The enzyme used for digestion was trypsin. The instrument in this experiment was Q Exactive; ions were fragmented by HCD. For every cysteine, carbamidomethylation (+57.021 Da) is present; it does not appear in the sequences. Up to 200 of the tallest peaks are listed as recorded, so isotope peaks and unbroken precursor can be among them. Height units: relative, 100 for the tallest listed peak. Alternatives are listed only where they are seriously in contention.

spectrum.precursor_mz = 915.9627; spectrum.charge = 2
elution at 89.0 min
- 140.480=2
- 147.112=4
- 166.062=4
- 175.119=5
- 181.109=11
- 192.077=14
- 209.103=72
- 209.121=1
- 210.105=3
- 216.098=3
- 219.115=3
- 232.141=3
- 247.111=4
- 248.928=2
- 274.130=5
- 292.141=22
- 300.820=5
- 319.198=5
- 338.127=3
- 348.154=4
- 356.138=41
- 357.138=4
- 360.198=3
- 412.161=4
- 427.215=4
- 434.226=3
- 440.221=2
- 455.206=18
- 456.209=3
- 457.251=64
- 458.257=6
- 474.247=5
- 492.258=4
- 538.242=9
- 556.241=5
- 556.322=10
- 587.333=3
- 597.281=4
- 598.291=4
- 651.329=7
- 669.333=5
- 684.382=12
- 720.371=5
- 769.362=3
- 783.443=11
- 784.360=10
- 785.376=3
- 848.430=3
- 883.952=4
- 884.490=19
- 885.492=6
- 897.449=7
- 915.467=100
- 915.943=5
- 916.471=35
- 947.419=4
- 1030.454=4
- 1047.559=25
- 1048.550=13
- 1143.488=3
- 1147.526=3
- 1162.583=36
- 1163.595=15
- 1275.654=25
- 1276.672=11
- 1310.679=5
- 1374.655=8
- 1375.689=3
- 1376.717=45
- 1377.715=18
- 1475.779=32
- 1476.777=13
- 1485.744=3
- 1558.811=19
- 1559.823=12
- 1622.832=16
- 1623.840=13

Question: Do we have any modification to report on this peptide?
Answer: Yes, list oxidation on M3.

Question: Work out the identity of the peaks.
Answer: {"175.119": "y1 +R", "232.141": "y2 +G", "360.198": "y4 +GA", "457.251": "y5 +P", "556.322": "y6 +V", "684.382": "y7 +Q", "783.443": "y8 +V", "884.490": "y9 +T", "1047.559": "y10 +Y", "1162.583": "y11 +D", "1275.654": "y12 +L", "1376.717": "y13 +T", "1475.779": "y14 +V", "1622.832": "y15 +M(+15.99)", "209.103": "b2 +AH", "356.138": "b3 +M(+15.99)", "455.206": "b4 +V", "669.333": "b6 +TL", "784.360": "b7 +D", "947.419": "b8 +Y", "1147.526": "b10 +TV", "1374.655": "b12 +QV", "440.221": "y5-17", "1558.811": "y15-64", "292.141": "b3-64", "338.127": "b3-18", "492.258": "b5-64", "538.242": "b5-18", "651.329": "b6-18", "1030.454": "b9-18", "1310.679": "b12-64", "181.109": "a2", "427.215": "a4", "219.115": "int(M(+15.99)V-28)", "247.111": "int(M(+15.99)V)", "210.105": "b2 M+1", "357.138": "b3 M+1", "456.209": "b4 M+1", "458.257": "y5 M+1", "885.492": "y9 M+1", "1163.595": "y11 M+1", "1377.715": "y13 M+1", "1476.777": "y14 M+1", "1559.823": "y15-64 M+1", "1623.840": "y15 M+1"}

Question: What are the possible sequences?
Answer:
  AHM(+15.99)VTLDYTVQVPGAGR (99%)

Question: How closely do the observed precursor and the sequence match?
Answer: The calculated m/z comes out at 915.9620, for an error of +0.8 ppm.